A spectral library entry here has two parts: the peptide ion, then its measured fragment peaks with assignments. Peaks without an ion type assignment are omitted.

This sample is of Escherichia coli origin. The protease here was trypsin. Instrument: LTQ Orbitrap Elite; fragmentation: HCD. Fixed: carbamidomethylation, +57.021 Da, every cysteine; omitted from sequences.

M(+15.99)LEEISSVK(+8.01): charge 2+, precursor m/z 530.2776
* 137.1167   88 = y1-H2O
* 155.1264   362 = y1
* 233.1310   1000 = a2
* 254.1963   171 = y2
* 261.1266   293 = b2
* 390.1706   84 = b3
* 428.2616   299 = y4
* 498.2768   486 = precursor-CH4SO++
* 541.3497   152 = y5
* 670.3879   298 = y6
* 799.4254   689 = y7
* 912.5280   207 = y8
Certainty: firm

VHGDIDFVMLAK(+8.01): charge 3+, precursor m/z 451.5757
* 104.0533   78 = immonium M
* 110.0709   80 = immonium H
* 120.0807   1000 = immonium F
* 137.1163   154 = y1-H2O
* 155.1270   226 = y1
* 203.1225   70 = VM-CO internal
* 208.1546   56 = y2-H2O
* 209.1413   63 = a2
* 217.1369   172 = ML-CO internal
* 219.1489   96 = FV-CO internal
* 226.1642   461 = y2
* 231.1156   124 = VM internal
* 237.1346   317 = b2
* 245.1318   127 = ML internal
* 247.1464   67 = FV internal
* 310.1168   71 = HGD internal
* 316.1704   79 = MLA internal
* 339.2488   362 = y3
* 409.1825   357 = b4
* 470.2886   758 = y4
* 494.2724   102 = a5
* 522.2664   294 = b5
* 569.3575   357 = y5
* 637.2936   717 = b6
* 716.4229   142 = y6
* 756.3649   126 = a7
* 784.3616   364 = b7
Certainty: firm